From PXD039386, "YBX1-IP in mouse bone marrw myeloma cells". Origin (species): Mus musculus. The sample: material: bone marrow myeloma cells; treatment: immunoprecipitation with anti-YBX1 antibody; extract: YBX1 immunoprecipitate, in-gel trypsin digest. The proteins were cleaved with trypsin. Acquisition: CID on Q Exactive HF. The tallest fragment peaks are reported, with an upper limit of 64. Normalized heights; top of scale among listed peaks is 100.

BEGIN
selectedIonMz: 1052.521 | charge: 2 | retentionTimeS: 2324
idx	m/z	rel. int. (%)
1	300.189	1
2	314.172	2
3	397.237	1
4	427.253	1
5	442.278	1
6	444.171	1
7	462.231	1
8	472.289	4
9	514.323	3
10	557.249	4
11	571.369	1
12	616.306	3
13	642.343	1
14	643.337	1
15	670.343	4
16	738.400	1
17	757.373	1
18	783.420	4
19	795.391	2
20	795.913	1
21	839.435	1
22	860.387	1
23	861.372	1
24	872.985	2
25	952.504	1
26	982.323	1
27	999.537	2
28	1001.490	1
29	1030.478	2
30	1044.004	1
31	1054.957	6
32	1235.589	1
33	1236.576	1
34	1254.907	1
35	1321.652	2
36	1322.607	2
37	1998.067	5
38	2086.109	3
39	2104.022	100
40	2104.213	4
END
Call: AELDQLLSGFGLEDSASSHK - highly likely
Modified residues: none
Molecular formula: C90H142N24O34
Theoretical neutral mass: 2103.0120 Da
Explained intensity: 68%
Bond coverage: 7 of 19
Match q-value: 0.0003
From protein: Tensin-3 (Tns3, Q5SSZ5)
Protein positions: 423-442
Measured neutral mass: 2103.027 Da
Fragment matches: y6 616.306, y8 860.387, y10 1030.478, b3 314.172, b5 557.249, b6 670.343, b7 783.420, a6 642.343, p-17(2+) 1044.004, p 2104.022